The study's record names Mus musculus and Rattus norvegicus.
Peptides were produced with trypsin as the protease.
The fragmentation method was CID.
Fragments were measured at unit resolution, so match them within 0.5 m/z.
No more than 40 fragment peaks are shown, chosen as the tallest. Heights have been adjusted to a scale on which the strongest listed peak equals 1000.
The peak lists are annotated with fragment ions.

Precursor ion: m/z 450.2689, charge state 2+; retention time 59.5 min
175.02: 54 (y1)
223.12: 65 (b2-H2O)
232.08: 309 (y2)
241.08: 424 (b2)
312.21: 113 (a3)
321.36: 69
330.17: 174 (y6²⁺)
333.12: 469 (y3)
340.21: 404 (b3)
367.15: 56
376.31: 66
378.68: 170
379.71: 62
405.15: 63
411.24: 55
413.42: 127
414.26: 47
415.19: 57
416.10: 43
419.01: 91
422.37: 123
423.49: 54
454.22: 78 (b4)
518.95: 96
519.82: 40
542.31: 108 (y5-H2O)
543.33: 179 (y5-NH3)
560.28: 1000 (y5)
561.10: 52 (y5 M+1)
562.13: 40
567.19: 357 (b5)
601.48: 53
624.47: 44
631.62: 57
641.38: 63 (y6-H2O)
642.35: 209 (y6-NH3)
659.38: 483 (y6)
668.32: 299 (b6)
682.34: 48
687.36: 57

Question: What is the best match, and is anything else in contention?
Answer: [Formyl]-IVVNLTGR (90%)

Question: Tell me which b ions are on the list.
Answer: b2, b3, b4, b5 and b6.

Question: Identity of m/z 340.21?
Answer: The signal at m/z 340.21 corresponds to b3, namely the first 3 residues (IVV), charge 1+.

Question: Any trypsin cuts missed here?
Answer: It has none.

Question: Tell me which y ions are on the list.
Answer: y1, y2, y3, y5 and y6.